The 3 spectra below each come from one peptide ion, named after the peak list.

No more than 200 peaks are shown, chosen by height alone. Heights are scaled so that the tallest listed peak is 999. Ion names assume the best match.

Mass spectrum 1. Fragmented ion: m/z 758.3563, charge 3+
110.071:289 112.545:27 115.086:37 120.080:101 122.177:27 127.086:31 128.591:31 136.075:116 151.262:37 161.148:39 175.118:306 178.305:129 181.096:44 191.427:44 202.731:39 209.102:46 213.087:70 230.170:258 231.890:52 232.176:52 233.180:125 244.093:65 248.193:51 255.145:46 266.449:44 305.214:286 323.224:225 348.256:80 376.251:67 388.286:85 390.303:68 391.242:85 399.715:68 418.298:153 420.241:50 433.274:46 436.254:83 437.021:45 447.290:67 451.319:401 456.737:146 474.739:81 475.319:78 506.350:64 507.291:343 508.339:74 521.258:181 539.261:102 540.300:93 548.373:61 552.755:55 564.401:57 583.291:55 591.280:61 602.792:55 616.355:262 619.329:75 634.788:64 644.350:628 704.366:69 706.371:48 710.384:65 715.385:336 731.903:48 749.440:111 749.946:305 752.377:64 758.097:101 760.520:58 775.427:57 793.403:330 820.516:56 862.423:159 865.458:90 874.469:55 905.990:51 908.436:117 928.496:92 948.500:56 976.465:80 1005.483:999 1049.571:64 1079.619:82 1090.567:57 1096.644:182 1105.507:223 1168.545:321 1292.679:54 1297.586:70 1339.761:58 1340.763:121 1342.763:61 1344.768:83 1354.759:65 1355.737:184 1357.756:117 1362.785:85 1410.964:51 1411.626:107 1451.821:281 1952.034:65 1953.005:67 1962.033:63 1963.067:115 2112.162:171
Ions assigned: immonium H = 110.07 | immonium Y = 136.08 | y1 = 175.12 | tag ion = 305.21 | b1 = 436.25 | b2 = 507.29 | a3 = 616.36 | b8^2 = 634.79 | b3 = 644.35 | y6 = 706.37 | b4 = 715.39 | y7 = 793.40 | b5 = 862.42 | y8 = 908.44 | b6 = 976.47 | y9 = 1005.48 | b7 = 1105.51 | y10 = 1168.55 | y11 = 1297.59 | y12 = 1411.63
Match: [+304.2071]-MAHAM[+15.9949]NEYPDSC[+45.9877]AVLVR
Match probability: 90%

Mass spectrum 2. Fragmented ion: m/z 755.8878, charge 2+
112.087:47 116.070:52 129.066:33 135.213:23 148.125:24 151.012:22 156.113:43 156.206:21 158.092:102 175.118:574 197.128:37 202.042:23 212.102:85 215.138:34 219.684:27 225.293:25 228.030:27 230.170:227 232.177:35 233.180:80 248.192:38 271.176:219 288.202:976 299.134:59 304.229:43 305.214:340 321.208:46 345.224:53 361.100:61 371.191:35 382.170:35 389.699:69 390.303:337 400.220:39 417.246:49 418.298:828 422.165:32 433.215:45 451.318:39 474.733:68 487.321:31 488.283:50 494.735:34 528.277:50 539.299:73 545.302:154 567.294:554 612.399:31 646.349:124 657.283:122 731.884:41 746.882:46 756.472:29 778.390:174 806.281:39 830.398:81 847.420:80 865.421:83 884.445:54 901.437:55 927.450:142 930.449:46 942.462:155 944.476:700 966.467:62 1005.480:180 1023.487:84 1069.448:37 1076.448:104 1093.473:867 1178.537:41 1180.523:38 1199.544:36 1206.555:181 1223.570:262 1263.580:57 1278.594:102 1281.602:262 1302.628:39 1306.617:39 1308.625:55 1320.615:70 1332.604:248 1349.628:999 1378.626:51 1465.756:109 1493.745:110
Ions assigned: immonium R-17 = 112.09 | int. GA = 129.07 | y1-17 = 158.09 | y1 = 175.12 | int. PN = 212.10 | y2-17 = 271.18 | y2 = 288.20 | int. PNS = 299.13 | tag ion = 305.21 | int. C[+45.9877]PN = 361.10 | int. GAEI = 371.19 | a1 = 390.30 | y3-17 = 400.22 | y3 = 417.25 | b1 = 418.30 | y4 = 488.28 | y5-17 = 528.28 | a2 = 539.30 | y5 = 545.30 | b2 = 567.29 | y6 = 646.35 | precursor-18^2 = 746.88 | b4 = 778.39 | y8-17 = 830.40 | y8 = 847.42 | b5 = 865.42 | y9-17 = 927.45 | y9 = 944.48 | b6 = 966.47 | b7-18 = 1005.48 | b7 = 1023.49 | y10-17 = 1076.45 | y10 = 1093.47 | b9 = 1223.57
Match: [+304.2071]-LC[+45.9877]PNSTGAEIR
Match probability: 90%

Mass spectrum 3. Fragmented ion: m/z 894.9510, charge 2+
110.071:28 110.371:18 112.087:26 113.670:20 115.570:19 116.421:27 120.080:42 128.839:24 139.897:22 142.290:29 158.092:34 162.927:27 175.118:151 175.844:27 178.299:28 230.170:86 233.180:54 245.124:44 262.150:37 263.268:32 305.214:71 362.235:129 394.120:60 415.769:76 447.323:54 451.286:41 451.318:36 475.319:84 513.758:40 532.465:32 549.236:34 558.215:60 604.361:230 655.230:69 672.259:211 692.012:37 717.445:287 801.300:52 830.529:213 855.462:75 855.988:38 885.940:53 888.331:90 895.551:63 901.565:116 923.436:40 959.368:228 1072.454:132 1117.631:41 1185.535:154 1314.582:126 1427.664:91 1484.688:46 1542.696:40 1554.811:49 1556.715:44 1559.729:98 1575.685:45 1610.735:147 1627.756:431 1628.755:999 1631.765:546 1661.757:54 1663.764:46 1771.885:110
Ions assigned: immonium R-17 = 112.09 | immonium F = 120.08 | y1-17 = 158.09 | y1 = 175.12 | y2-17 = 245.12 | y2 = 262.15 | tag ion = 305.21 | b1 = 362.24 | y3-17 = 394.12 | a2 = 447.32 | b2 = 475.32 | y4 = 558.22 | b3 = 604.36 | y5-17 = 655.23 | y5 = 672.26 | b4 = 717.45 | y6 = 801.30 | b5 = 830.53 | precursor-18^2 = 885.94 | y7 = 888.33 | b6 = 901.57 | y8 = 959.37 | y9 = 1072.45 | b8 = 1117.63 | y10 = 1185.54 | y11 = 1314.58 | y12 = 1427.66
Match: [+304.2071]-GLELIASENFC[+45.9877]SR
Match probability: 90%

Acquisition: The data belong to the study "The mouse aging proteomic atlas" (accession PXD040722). Sample organism: Mus musculus. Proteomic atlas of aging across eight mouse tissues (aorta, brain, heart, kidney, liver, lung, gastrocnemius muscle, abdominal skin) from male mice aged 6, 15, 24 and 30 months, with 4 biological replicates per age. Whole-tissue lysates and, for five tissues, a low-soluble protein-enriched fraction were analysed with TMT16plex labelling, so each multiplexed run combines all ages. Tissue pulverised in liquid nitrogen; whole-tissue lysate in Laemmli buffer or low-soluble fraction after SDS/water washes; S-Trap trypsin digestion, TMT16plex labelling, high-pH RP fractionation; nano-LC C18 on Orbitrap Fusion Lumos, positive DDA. The peptides result from digestion with trypsin. Instrument for these spectra: Orbitrap Fusion Lumos.